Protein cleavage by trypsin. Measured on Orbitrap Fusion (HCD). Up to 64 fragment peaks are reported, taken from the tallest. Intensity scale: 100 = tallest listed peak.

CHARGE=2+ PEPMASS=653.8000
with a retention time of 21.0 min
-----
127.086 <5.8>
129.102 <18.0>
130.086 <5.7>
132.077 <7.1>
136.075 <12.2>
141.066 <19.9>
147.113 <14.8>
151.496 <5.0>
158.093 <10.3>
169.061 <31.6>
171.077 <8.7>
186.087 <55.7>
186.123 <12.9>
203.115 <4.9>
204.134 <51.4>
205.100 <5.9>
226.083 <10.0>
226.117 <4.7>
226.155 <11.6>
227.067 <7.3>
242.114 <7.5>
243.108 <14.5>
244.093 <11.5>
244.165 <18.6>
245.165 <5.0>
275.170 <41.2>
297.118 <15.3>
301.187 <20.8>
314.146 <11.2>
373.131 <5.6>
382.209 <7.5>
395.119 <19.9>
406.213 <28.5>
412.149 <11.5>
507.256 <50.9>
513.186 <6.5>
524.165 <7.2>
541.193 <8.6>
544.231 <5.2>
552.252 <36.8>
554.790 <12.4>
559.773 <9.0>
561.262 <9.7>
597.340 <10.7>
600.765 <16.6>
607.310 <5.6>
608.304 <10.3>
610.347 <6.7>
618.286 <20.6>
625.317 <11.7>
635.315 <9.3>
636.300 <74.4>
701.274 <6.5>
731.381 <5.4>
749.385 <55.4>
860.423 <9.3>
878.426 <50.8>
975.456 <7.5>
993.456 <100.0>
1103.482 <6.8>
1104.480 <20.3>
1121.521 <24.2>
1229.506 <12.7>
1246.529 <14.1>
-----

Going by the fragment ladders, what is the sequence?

Precursor m/z = 653.8000, charge = 2+, neutral mass = 1305.585 Da.

y ladder from the C-terminus, baseline water + proton = 19.018:
y1 147.113: +128.095 = K
y2 204.134: +57.021 = G
y3 275.170: +71.036 = A
y4 406.213: +131.043 = M
y5 507.256: +101.043 = T
y6 636.300: +129.044 = E
y7 749.385: +113.085 = L/I
y8 878.426: +129.041 = E
y9 993.456: +115.030 = D
y10 1121.521: +128.065 = Q
End of the y ladder to MH+: 185.07 = a gap that fits A + N, or G + Q (order open)

Starting from a proton (1.007), the b series reads from the N-terminus:
b2 186.087: +185.080 = a gap that fits A + N, or G + Q (order open)
b3 314.146: +128.059 = Q
b ion 1103.482: +789.336 = a gap that this step does not resolve
Subtracting water and the last b ion from MH+: 185.10 = a gap that fits G + K (order open)

These steps get as far as [185.080]QDELETMAGK, leaving the gaps open. L stands for leucine or isoleucine, which have the same mass.

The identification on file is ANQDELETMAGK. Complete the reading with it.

185.080 = AN (calculated 185.080)
Its calculated mass is 1305.587 Da, and the precursor gives 1305.585.

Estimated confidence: 0.99
Matched peaks:
ion	m/z
y9	993.456
y6	636.300
b2	186.087
y7	749.385
y2	204.134
y5	507.256
y8	878.426
y3	275.170
y10-H2O 2+	552.252
b2-NH3	169.061
y4	406.213
y10	1121.521
y11 2+	618.286
y10-NH3	1104.480
y1-H2O	129.102
b3-NH3	297.118
y1	147.113
int NQ	243.108
y2-H2O	186.123
b4-NH3	412.149
int QD	244.093
b3	314.146
a2	158.093
y10 2+	561.262
y8-H2O	860.423
b5-NH3	541.193
y9-H2O	975.456
b10	1103.482
y1-NH3	130.086
y7-H2O	731.381